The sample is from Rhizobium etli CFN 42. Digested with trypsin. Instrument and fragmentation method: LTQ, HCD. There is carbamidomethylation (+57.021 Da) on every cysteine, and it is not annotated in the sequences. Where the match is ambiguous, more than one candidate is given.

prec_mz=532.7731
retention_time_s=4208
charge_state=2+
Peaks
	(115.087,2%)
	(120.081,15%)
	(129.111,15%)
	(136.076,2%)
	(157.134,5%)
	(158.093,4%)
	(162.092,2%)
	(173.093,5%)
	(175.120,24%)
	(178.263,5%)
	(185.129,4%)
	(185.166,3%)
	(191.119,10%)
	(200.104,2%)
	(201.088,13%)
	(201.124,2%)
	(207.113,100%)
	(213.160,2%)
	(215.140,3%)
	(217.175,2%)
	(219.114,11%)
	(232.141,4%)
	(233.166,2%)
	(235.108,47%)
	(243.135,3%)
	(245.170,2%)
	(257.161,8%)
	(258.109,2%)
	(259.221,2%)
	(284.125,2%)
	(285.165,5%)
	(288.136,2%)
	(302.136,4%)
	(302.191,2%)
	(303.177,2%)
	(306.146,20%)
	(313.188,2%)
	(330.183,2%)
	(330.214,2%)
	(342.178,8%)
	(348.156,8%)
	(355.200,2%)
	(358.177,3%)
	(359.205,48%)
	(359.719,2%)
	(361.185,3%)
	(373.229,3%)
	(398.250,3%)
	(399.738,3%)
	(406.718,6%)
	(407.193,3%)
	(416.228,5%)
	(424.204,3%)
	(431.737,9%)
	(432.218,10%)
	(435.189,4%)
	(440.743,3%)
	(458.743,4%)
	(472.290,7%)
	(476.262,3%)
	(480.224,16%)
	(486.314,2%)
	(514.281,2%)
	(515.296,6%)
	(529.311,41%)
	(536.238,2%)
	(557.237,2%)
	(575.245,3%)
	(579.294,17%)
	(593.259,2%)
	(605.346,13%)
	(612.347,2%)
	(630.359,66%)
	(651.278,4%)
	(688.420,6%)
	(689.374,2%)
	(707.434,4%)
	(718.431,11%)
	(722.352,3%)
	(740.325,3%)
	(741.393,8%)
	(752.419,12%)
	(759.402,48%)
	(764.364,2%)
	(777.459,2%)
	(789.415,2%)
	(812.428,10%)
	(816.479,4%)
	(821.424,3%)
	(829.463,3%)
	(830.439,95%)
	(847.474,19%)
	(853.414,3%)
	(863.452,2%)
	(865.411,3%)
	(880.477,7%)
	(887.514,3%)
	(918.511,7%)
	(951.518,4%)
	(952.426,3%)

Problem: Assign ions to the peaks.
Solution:
y1 +R 175.120
y3 +PS 359.205
y4 +I 472.290
y5 +G 529.311
y6 +T 630.359
y7 +E 759.402
y8 +A 830.439
b2 +SF 235.108
b3 +A 306.146
b4 +E 435.189
b5 +T 536.238
b6 +G 593.259
y1-NH3 158.093
y3-NH3 342.178
y6-H2O 612.347
y7-H2O 741.393
y8-H2O 812.428
y8-H2O++ 406.718
b3-H2O 288.136
b6-H2O 575.245
a2 207.113
a4 407.193
internal AE-CO 173.093
internal FA-CO 191.119
internal AE 201.088
internal FA 219.114
internal AET-H2O 284.125
internal AET 302.136
internal FAE 348.156
internal GIPS 355.200
imm. F 120.081

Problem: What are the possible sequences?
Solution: {"SFAETGIPSR": "99%"}

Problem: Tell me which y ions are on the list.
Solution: y1, y3, y4, y5, y6, y7 and y8.

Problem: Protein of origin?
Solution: Hypothetical conserved protein (RHE_CH03906, Q2K3D4), residues 279 to 288.

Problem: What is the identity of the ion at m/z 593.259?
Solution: It is b6 at m/z 593.259: the first 6 residues (SFAETG), charge 1+.